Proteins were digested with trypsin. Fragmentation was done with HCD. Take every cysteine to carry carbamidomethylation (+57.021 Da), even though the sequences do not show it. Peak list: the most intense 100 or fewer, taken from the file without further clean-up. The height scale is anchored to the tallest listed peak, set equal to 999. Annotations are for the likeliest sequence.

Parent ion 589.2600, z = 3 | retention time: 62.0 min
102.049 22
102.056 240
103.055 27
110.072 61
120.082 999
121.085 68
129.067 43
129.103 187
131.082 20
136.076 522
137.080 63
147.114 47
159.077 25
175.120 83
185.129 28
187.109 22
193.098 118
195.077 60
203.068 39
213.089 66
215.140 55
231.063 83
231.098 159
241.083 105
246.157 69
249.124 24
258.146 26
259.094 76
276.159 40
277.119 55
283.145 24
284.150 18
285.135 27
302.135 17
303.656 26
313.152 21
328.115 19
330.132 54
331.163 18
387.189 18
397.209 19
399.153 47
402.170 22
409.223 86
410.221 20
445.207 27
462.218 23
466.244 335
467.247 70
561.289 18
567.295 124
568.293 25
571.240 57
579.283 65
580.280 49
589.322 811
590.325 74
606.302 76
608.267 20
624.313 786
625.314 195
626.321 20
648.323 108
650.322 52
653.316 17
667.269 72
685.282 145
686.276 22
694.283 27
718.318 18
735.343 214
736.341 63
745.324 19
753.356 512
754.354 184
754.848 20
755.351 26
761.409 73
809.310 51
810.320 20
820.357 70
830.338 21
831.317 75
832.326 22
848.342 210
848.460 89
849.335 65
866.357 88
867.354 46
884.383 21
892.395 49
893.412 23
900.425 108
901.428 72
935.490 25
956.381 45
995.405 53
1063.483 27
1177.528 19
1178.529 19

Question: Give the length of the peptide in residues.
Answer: Residues: 15.

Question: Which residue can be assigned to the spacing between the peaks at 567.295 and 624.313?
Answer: Gap 57.018: glycine (G), residue mass 57.021.

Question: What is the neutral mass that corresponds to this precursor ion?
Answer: It is 1764.758 Da, since (m/z − 1.00728) × 3 gives that value.

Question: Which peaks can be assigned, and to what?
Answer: a1 at 102.056, Imm-F at 120.082, Imm-F isotope at 121.085, internal GT-28 at 131.082, Imm-Y at 136.076, Imm-Y isotope at 137.080, internal GT at 159.077, y1 at 175.120, internal SD at 203.068, a2 at 231.098, b2-18 at 241.083, y2 at 246.157, internal FE-28 at 249.124, b2 at 259.094, internal FE at 277.119, y6-18(2+) at 303.656, internal SDK-18 at 313.152, b3-18 at 328.115, internal SDK at 331.163, y3 at 409.223, internal SDKN at 445.207, y4 at 466.244, y4 isotope at 467.247, y5 at 567.295, y5 isotope at 568.293, b5-18 at 571.240, y6-18 at 606.302, y6 at 624.313, y6 isotope at 625.314, y6 2nd isotope at 626.321, y11(2+) at 653.316, b6-18 at 685.282, y7-18 at 735.343, y7-18 isotope at 736.341, y7 at 753.356, y7 isotope at 754.354, y7 2nd isotope at 755.351, b7-18 at 848.342, b7-17 at 849.335, b7 at 866.357, b7 isotope at 867.354, y8 at 900.425, y8 isotope at 901.428, y9 at 1063.483, y10 at 1177.528, y10 isotope at 1178.529

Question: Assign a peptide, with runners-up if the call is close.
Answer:
  EESDKNYFEGTGYAR (fairly high, 90%)

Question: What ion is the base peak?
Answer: At m/z 120.082 the ion is Imm-F, which denotes the immonium ion of phenylalanine.

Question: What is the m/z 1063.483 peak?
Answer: What appears at m/z 1063.483 is y9, namely the last 9 residues (YFEGTGYAR), charge 1+.

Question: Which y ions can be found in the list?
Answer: y1, y2, y3, y4, y5, y6, y7, y8, y9, y10 and y11.